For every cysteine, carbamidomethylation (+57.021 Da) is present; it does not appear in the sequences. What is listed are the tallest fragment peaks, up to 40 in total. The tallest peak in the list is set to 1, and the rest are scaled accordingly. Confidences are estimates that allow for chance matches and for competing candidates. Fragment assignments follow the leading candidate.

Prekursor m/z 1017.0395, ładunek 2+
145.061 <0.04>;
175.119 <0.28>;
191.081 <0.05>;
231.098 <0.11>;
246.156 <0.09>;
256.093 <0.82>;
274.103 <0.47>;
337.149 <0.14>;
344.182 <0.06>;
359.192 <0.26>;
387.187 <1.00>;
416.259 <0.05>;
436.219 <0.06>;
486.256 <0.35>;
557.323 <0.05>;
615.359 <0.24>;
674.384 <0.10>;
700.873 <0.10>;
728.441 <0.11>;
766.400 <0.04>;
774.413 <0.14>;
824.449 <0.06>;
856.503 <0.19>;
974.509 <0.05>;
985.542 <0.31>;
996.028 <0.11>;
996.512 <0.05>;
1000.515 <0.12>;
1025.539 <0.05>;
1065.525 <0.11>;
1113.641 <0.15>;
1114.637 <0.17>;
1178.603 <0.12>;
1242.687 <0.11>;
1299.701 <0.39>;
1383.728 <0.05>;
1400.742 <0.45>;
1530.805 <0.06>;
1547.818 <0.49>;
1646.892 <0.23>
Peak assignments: 175.119 y1 +R | 246.156 y2 +A | 416.259 y4 +AV | 615.359 y6 +AQ | 728.441 y7 +L | 856.503 y8 +Q | 985.542 y9 +E | 1113.641 y10 +K | 557.323 y10(2+) | 1242.687 y11 +E | 1299.701 y12 +G | 1400.742 y13 +T | 700.873 y13(2+) | 1547.818 y14 +F | 774.413 y14(2+) | 1646.892 y15 +V | 145.061 b1 +(carb)-T | 274.103 b2 +E | 387.187 b3 +I | 486.256 b4 +V | 1383.728 y13-17 | 1530.805 y14-17 | 256.093 b2-18 | 359.192 a3 | 1114.637 y10 M+1
Top hit: (carb)-TEIVFTGEKEQLAQAVAR
Estimated probability: 99%
Mods: carbamylation on the N-terminus; Elemental formula: C88H145N25O30; Calculated mass: 2032.0589 Da; Cleavages seen: 15 of 17; Measured neutral mass: 2032.064 Da

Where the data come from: Taxon: Homo sapiens. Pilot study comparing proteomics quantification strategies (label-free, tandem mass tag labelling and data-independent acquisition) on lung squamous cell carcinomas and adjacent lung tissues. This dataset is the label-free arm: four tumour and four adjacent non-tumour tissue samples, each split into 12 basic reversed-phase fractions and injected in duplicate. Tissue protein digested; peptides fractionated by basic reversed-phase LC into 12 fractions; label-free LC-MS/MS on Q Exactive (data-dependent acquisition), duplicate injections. Sample conditions: material: lung tissue; clinical group: lung squamous cell carcinoma tumor; method: label-free LC-MS/MS, Q Exactive, basic reversed-phase fractionation; fraction: bRPLC fraction 04. Enzymatic digestion was performed using trypsin. The technique used to fragment the peptides was HCD.